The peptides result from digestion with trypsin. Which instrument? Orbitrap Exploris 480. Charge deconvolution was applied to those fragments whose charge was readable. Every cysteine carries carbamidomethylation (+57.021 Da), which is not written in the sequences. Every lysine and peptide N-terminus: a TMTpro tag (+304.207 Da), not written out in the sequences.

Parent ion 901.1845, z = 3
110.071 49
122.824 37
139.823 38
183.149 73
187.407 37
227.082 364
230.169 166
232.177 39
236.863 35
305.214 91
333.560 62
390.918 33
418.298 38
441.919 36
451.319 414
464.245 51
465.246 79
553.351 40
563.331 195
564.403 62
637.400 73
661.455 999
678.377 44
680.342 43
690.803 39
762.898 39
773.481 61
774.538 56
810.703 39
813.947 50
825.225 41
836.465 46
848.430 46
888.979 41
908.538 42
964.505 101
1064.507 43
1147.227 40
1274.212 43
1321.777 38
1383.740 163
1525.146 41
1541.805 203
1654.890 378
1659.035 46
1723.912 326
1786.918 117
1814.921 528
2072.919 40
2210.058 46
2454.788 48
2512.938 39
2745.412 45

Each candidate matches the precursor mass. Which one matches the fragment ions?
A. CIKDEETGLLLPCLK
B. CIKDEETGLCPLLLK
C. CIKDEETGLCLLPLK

C.

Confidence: secure, 99%
Peak assignments: y1 = 451.319, y2 = 564.403, y3 = 661.455, y4 = 774.538, b1 = 465.246, b4^2 = 563.331, b6 = 1383.740, b8 = 1541.805, b9 = 1654.890, b10 = 1814.921, b11^2 = 964.505, b8-NH3^2 = 762.898, a10 = 1786.918, intact tag = 305.214